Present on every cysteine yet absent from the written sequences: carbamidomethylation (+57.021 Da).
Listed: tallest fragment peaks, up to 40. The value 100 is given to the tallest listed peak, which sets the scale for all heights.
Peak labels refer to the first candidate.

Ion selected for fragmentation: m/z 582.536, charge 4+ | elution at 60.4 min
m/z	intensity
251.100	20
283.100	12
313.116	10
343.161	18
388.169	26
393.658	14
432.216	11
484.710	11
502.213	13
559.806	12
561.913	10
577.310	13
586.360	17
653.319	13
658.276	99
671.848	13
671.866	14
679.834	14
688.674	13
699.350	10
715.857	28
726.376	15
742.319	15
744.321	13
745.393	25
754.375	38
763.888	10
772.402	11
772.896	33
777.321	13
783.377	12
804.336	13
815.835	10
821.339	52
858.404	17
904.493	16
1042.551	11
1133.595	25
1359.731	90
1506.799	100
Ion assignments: 904.493 -> y(7)+, 1359.731 -> y(11)+, 1506.799 -> y(12)+ +F, 658.276 -> b(7)+, 821.339 -> b(8)+ +Y, 484.710 -> b(9)++ +F, 586.360 -> y(5)-H2O+, 745.393 -> y(12)-NH3++, 343.161 -> int NLD
Top hit: GGDKGQDYFNLDLYHTIDKK
Certainty: 0.60

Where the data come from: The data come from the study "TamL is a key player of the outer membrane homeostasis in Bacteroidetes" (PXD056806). The sample originates from Flavobacterium johnsoniae. Experimental condition: medium: CYE medium. Proteins were subjected to digestion with trypsin. The data come from timsTOF Pro.